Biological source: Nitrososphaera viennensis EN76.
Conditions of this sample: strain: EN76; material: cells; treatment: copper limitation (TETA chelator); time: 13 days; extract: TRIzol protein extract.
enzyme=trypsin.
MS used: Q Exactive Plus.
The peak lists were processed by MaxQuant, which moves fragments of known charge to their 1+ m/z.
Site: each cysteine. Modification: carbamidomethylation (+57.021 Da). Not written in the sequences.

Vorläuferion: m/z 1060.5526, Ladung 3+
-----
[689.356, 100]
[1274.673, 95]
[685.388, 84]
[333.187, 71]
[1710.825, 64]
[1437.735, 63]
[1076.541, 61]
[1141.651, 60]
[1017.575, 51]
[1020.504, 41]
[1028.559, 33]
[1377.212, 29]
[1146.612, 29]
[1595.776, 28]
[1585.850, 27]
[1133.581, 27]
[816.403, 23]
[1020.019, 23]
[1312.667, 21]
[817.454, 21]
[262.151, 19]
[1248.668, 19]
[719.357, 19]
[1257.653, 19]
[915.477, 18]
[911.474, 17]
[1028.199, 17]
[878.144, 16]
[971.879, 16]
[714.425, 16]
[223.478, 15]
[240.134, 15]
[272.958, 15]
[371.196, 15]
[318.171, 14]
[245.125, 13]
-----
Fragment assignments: y2 +SR at 262.151, y3 +A at 333.187, y6 +NLE at 689.356, y7 +K at 817.454, y9 +SL at 1017.575, y10 +E at 1146.612, y11 +Q at 1274.673, y12 +Y at 1437.735, y12^2+ at 719.357, y14 +SA at 1595.776, y15 +D at 1710.825, y18^2+ +SQI at 1020.019, y19^2+ +I at 1076.541, y23^2+ at 1312.667, b6 at 685.388, b8 +TE at 915.477, b9 +L at 1028.559, b10 +I at 1141.651, y2-NH3 at 245.125, y11-NH3 at 1257.653
Sequence: VLSQKETELISQIDSAYQESLKNLEASR
Match confidence: 99%
Other contenders: n/a
Molecular formula: C136H227N37O50
Calculated mass: 3178.6358 Da
From protein: A-type ATP synthase subunit E (atpE, A0A060HIZ5)
Residues: 14-41
Observed mass: 3178.636 Da